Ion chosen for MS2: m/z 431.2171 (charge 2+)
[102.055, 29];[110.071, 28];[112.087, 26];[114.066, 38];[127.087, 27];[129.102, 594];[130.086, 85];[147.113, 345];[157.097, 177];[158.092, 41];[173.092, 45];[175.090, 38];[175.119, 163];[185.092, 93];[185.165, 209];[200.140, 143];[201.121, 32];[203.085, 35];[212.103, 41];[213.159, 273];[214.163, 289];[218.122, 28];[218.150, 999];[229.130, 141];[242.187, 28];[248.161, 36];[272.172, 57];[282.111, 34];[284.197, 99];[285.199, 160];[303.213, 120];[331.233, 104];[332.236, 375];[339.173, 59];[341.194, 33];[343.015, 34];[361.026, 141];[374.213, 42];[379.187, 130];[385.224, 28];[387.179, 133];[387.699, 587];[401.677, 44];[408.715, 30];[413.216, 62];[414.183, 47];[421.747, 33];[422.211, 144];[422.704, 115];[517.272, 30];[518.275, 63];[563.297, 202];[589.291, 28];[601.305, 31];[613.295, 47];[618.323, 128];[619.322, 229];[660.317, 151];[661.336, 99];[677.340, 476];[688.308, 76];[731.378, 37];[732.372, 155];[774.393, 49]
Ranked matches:
  SPNMEKR - very high
Modified residues: none; Chemical formula: C34H60N12O12S; Share of listed intensity explained: 31%; Bond coverage: 5 of 6; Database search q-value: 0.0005; Protein match: Type II and III secretion system protein (Amuc_1638, B2UM14); Protein's organism: Akkermansia muciniphila; Neutral mass: 860.420 Da; Residues whose order the peaks leave open: M4-E5
Fragment ions: {"imm. E": 102.055, "imm. R-NH3": 112.087, "a2": 157.097, "y1-NH3": 158.092, "y1": 175.119, "b2": 185.092, "b3-NH3": 282.111, "y2": 303.213, "y5++": 339.173, "y6-NH3++": 379.187, "y6++": 387.699, "precursor-H2O++": 422.211, "precursor-NH3++": 422.704, "y4": 563.297, "y5-NH3": 660.317, "y5": 677.340, "y6": 774.393}

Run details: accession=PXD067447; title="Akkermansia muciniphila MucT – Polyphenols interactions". Organism of origin: Akkermansia muciniphila ATCC BAA-835. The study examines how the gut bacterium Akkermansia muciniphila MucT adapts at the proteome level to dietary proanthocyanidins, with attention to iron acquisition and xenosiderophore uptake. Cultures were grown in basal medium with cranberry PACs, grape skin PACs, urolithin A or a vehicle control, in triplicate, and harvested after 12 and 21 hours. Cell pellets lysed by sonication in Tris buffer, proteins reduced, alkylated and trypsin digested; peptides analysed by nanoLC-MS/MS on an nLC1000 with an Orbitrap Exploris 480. Conditions of this sample: strain: MucT (ATCC BAA-835); material: cells; medium: basal medium; treatment: vehicle control; time: 12 h. Protein digestion was performed with trypsin. For these measurements the instrument was Orbitrap Exploris 480 and fragmentation was done by HCD.